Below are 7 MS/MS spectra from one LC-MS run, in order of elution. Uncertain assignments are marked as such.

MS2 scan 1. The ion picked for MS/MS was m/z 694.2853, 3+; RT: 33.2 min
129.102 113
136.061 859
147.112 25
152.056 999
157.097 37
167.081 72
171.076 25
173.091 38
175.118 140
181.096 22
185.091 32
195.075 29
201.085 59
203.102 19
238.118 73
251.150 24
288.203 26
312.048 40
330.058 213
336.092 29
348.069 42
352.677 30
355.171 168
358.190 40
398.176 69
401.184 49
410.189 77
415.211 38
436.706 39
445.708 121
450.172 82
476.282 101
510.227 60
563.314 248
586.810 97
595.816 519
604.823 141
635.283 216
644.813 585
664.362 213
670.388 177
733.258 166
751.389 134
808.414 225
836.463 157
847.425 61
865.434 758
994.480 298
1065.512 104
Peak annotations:
175.12	y1 +R
288.20	y2 +L
476.28	y4 +ST
563.31	y5 +S
664.36	y6 +T
751.39	y7 +S
808.41	y8 +G
865.43	y9 +G
994.48	y10 +E
1065.51	y11 +A
847.43	y9-H2O
398.18	b4-H2O
733.26	b7-H2O
336.09	int(PGT[+79.9663])
Putative peptide: GN[+0.9840]SRPGT[+79.9663]PS[+79.9663]AEGGSTSSTLR isolated at M+1
Estimated confidence: high, 90%
Backbone bonds with an ion: 10 of 19 | Species: Homo sapiens | Residues the ladder does not order: G1-S9, S17-T18

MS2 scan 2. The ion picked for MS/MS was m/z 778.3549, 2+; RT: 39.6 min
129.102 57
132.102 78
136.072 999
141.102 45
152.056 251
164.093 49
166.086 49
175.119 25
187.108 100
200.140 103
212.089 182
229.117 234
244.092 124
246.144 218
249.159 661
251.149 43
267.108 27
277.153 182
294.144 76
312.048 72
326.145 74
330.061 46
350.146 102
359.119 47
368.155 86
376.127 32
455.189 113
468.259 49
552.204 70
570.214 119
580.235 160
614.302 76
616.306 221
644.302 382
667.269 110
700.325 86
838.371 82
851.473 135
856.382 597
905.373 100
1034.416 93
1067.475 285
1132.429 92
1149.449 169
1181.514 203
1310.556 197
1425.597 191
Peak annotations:
132.10	y1 +I
246.14	y2 +N
700.33	y6
277.15	b2 +YL
644.30	b5 +TEH
856.38	b7 +PD
1067.48	b9 +PN
1181.51	b10 +N
1310.56	b11 +E
229.12	y2-NH3
838.37	b7-H2O
249.16	a2
616.31	a5
244.09	int(NE)
267.11	int(EH)
326.15	int(PNN)
350.15	int(HPD)
368.16	int(TEH)
455.19	int(PNNE)
667.27	int(PDPNNE)
Putative peptide: YLTEHPDPNNENI
Estimated confidence: very high, 99%
Backbone bonds with an ion: 7 of 12 | Species: Homo sapiens | Residues the ladder does not order: Y1-L2, T3-H5, P6-D7, P8-N9

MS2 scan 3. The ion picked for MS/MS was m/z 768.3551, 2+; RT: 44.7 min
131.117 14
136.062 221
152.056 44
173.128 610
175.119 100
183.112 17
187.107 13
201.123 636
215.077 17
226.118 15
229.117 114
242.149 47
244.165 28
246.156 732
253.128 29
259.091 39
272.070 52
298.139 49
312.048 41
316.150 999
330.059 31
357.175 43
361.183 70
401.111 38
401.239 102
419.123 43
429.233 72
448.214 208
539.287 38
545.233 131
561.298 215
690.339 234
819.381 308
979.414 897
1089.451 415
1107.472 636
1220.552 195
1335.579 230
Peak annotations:
175.12	y1 +R
246.16	y2 +A
361.18	y3 +D
448.21	y4 +S
561.30	y5 +L
690.34	y6 +E
819.38	y7 +E
979.41	y8 +C[+57.0215]
1107.47	y9 +Q
1220.55	y10 +I
1335.58	y11 +D
201.12	b2 +SL
316.15	b3 +D
429.23	b4 +I
1089.45	y9-H2O
545.23	y9-H2O²⁺
183.11	b2-H2O
298.14	b3-H2O
173.13	a2
401.24	a4
229.12	int(LD)
242.15	int(IQ)
259.09	int(EE)
357.18	int(DIQ)
401.11	int(C[+57.0215]EE-H2O)
419.12	int(C[+57.0215]EE)
Putative peptide: SLDIQC[+57.0215]EELSDAR
Estimated confidence: very high, 99%
Backbone bonds with an ion: 11 of 12 | Species: Homo sapiens | Residues the ladder does not order: S1-L2

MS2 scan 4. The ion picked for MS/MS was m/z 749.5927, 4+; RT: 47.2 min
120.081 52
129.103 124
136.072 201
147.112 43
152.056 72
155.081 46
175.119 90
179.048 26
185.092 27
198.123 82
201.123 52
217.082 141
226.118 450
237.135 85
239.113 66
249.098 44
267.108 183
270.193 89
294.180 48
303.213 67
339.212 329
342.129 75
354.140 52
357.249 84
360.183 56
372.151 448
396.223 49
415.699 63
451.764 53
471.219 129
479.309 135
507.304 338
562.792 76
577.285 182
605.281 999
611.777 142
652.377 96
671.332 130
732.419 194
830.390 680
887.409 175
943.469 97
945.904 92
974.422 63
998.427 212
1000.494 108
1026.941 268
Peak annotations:
372.15	y3 +HES
471.22	y4 +V
671.33	y6 +SL
887.41	y8 +SE
998.43	y18²⁺
1026.94	y19²⁺ +G
270.19	b2 +RL
605.28	b5 +S[+79.9663]PA
830.39	b7 +PQ
415.70	b7²⁺
943.47	b8 +L
1000.49	b9 +G
217.08	y2-H2O
354.14	y3-H2O
339.21	b3-H3PO4
507.30	b5-H3PO4
732.42	b7-H3PO4
451.76	b9-H3PO4²⁺
577.29	a5
155.08	int(GP)
185.09	int(PS)
198.12	int(PQ-CO)
201.12	int(SL)
226.12	int(PQ)
237.14	int(VH)
239.11	int(HT)
249.10	int(HE-H2O)
267.11	int(HE)
396.22	int(PQLG)
Putative peptide: RLS[+79.9663]PAPQLGPSSDAHTSYYSESLVHES
Estimated confidence: high, 90%
Backbone bonds with an ion: 9 of 26 | Species: Homo sapiens | Residues the ladder does not order: R1-L2, S3-A5, P6-Q7, P10-Y19, S20-E21, S22-L23, H25-S27

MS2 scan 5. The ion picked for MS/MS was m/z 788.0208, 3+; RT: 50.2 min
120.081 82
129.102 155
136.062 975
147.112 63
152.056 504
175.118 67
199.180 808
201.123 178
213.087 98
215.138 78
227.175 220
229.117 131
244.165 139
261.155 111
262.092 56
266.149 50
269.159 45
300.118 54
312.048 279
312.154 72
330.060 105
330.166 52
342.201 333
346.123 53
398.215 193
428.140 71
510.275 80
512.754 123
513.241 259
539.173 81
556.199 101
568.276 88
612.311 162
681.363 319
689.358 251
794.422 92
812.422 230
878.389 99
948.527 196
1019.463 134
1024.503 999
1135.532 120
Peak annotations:
147.11	y1 +K
261.16	y2 +N
398.22	y3 +H
513.24	y4 +D
612.31	y5 +V
812.42	y7 +SL
1024.50	y9 +PD
512.75	y9²⁺
227.18	b2 +II
342.20	b3 +D
129.10	y1-H2O
794.42	y7-H2O
1135.53	y10-NH3
568.28	y10-NH3²⁺
1019.46	y18-H3PO4²⁺
199.18	a2
201.12	int(SL)
213.09	int(PD)
215.14	int(LT)
229.12	int(ID)
300.12	int(PDS)
312.15	int(DLT-H2O)
330.17	int(DLT)
346.12	int(TED)
Putative peptide: IIDLTEDS[+79.9663]NEQPDSLVDHNK
Estimated confidence: low, 60%
Not ruled out: IIDLT[+79.9663]EDSNEQPDSLVDHNK (very low, 30%)
The site of the modification is ambiguous.
Species: Homo sapiens

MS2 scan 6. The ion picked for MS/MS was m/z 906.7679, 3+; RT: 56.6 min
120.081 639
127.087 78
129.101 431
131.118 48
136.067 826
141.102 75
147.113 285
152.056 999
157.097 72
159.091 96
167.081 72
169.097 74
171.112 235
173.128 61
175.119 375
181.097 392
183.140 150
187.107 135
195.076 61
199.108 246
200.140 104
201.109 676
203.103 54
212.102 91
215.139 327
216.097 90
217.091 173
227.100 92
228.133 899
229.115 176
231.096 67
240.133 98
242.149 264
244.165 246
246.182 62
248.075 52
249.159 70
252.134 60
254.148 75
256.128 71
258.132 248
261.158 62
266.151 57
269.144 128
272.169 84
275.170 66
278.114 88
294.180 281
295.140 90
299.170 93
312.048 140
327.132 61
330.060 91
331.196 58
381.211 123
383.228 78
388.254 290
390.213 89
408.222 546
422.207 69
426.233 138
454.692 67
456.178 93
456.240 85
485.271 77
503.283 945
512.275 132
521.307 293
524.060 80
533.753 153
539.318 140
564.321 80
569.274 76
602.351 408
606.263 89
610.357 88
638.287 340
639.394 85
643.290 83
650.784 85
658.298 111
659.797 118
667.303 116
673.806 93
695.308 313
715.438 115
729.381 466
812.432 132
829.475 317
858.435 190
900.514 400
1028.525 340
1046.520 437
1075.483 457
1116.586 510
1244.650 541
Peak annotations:
147.11	y1 +K
275.17	y2 +Q
388.25	y3 +L
503.28	y4 +D
602.35	y5 +V
715.44	y6 +L
829.48	y7 +N
900.51	y8 +A
1116.59	y10 +SE
1244.65	y12 +GA
228.13	b2 +IN
426.23	b4 +PT
539.32	b5 +I
610.36	b6 +A
129.10	y1-H2O
485.27	y4-H2O
408.22	b4-H2O
521.31	b5-H2O
200.14	a2
216.10	int(GAS)
299.17	int(ANL)
383.23	int(PTIA)
Putative peptide: INPTIAEGPS[+79.9663]PTSEGASEANLVDLQK
Estimated confidence: moderate, 75%
Not ruled out: INPTIAEGPSPTS[+79.9663]EGASEANLVDLQK (very low, 15%); INPTIAEGPSPT[+79.9663]SEGASEANLVDLQK (very low, 10%)
The site of the modification is ambiguous.
Species: Homo sapiens

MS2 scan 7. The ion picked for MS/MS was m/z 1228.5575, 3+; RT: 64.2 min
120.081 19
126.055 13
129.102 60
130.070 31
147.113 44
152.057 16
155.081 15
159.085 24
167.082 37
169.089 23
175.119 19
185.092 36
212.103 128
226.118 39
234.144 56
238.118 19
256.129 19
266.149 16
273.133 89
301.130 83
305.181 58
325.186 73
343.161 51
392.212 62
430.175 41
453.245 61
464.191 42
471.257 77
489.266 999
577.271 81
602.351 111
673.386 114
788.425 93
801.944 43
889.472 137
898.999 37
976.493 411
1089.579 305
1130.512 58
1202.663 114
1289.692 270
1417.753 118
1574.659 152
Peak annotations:
147.11	y1 +K
234.14	y2 +S
305.18	y3 +A
392.21	y4 +S
489.27	y5 +P
602.35	y6 +L
673.39	y7 +A
976.49	y10 +STD
1089.58	y11 +L
1202.66	y12 +L
1289.69	y13 +S
1417.75	y14 +Q
301.13	b2 +NW
430.18	b3 +E
1130.51	b9
1574.66	b13
129.10	y1-H2O
471.26	y5-H2O
273.13	a2
167.08	int(PS-H2O)
185.09	int(PS)
212.10	int(NP)
238.12	int(PSA-H2O)
256.13	int(PSA)
325.19	int(PNL)
343.16	int(PSAS)
453.25	int(PNLQ)
Putative peptide: NWEDNTEKLEDAESS[+79.9663]NPNLQSLLSTDALPSASK
Estimated confidence: moderate, 65%
Not ruled out: NWEDNTEKLEDAES[+79.9663]SNPNLQSLLSTDALPSASK (very low, 35%)
The site of the modification is ambiguous.
Species: Homo sapiens

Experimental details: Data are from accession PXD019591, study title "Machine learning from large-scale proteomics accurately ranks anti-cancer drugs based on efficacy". The sample under study is from Homo sapiens. Experimental condition: material: cancer cell line. Protease used: trypsin. Recorded on Q Exactive Plus.